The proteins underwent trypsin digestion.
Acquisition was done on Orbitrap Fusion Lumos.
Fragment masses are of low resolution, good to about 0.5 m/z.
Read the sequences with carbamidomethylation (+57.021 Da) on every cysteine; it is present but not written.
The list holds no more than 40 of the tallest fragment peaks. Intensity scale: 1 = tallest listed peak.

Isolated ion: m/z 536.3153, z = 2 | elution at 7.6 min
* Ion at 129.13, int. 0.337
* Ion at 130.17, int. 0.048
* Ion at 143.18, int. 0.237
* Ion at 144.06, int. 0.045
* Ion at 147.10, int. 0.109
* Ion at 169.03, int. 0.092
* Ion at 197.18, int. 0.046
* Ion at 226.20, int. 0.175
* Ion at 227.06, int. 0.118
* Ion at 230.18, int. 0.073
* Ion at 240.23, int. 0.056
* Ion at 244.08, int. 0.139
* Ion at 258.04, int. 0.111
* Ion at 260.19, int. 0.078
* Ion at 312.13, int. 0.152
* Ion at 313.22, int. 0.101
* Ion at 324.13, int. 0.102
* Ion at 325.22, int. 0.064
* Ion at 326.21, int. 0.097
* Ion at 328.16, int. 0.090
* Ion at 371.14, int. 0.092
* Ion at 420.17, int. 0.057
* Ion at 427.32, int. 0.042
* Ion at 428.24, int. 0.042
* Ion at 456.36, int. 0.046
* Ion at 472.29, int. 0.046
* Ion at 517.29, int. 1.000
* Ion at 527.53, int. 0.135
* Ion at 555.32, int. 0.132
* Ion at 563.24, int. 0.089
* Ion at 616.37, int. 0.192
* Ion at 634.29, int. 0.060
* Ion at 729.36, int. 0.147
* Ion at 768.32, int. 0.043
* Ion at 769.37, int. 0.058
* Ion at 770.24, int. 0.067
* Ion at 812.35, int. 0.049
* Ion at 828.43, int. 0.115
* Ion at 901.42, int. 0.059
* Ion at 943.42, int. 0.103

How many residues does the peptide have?
9 residues.

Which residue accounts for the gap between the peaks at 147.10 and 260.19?
The two peaks differ by 113.09; this matches leucine or isoleucine (L/I), residue mass 113.08.

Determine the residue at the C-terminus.
K (lysine).

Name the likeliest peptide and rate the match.
KDVLVPCLK [confident]

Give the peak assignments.
129.13: y(1)-H2O+
147.10: y(1)+
226.20: b(2)-H2O+
244.08: b(2)+
260.19: y(2)+
326.21: b(3)-NH3+
420.17: y(3)+
456.36: b(4)+
472.29: y(8)++
517.29: y(4)+
527.53: precursor-H2O++
555.32: b(5)+
616.37: y(5)+
634.29: b(6)-H2O+
729.36: y(6)+
812.35: b(7)+
828.43: y(7)+
943.42: y(8)+

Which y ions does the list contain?
y1, y2, y3, y4, y5, y6, y7 and y8.

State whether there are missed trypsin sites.
1, namely after K1.

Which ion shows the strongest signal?
m/z 517.29 is due to y(4)+, that is, the last 4 residues (PCLK), charge 1+.

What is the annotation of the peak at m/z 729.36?
That peak, m/z 729.36, is y(6)+: the last 6 residues (LVPCLK), charge 1+.